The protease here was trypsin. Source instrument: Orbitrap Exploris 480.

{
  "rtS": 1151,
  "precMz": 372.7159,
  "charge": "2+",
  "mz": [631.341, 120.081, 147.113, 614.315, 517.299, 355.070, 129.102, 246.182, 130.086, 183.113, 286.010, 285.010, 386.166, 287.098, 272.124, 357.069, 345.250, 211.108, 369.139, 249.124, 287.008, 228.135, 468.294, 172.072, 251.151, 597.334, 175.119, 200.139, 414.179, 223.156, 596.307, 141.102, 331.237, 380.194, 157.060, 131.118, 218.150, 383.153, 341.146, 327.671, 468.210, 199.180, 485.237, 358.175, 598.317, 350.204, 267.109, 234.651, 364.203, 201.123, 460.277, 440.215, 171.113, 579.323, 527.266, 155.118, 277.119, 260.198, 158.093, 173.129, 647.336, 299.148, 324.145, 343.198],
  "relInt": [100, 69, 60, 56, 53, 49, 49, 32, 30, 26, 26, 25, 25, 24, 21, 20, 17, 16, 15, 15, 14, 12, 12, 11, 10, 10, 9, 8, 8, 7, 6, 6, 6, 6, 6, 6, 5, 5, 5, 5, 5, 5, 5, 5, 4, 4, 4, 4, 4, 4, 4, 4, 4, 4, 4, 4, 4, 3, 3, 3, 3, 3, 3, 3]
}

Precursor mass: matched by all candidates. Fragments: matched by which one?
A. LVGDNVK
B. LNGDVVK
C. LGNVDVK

The answer is B.

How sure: 99%
Explained peaks:
y6: 631.341
y1: 147.113
y6-NH3: 614.315
y5: 517.299
y1-H2O: 129.102
y2: 246.182
y1-NH3: 130.086
int(NGDV): 386.166
int(NGD): 287.098
int(GDV): 272.124
y3: 345.250
b2-NH3: 211.108
b2: 228.135
int(NG): 172.072
a2: 200.139
b4-NH3: 383.153
b6: 598.317
parent-NH3++: 364.203
y4: 460.277